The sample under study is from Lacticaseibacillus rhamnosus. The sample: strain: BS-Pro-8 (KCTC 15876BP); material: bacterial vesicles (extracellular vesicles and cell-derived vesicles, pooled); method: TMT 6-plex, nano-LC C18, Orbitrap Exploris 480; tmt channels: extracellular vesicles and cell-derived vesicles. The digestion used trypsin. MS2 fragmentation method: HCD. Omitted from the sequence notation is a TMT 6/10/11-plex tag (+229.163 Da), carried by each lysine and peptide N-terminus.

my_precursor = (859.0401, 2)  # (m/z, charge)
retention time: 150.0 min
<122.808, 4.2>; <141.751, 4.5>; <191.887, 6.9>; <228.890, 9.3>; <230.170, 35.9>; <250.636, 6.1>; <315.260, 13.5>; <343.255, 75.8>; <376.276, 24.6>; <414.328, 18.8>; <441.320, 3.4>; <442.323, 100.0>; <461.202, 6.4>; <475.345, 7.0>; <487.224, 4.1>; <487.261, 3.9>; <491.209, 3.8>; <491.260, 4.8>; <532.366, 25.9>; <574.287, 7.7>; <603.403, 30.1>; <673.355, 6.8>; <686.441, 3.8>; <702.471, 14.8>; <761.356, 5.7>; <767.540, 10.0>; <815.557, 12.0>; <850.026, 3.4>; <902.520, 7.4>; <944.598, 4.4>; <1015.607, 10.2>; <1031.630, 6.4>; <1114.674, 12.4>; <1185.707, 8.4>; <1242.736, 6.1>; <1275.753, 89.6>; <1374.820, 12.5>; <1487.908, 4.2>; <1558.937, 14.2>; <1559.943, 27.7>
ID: LVPFSELVAGVK
Chance of being right: 99%
Next best: none close
Mods: only the fixed ones
Formula: C76[13C]8H139N15[15N]2O20
Calculated mass: 1716.0591 Da
Error: +3.8 ppm
Cleavages seen: 10 of 11
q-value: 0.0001
Marked peaks:
230.17: cleaved tag
315.26: a1
343.26: b1
376.28: y1
414.33: a2
442.32: b2
461.20: internal PFSE
475.35: y2
532.37: y3
574.29: internal PFSEL
603.40: y4
673.36: internal PFSELV
686.44: b4
702.47: y5
815.56: y6
850.03: precursor-H2O^2+
902.52: b6
944.60: y7
1015.61: b7
1031.63: y8
1114.67: b8
1185.71: b9
1242.74: b10
1275.75: y10
1374.82: y11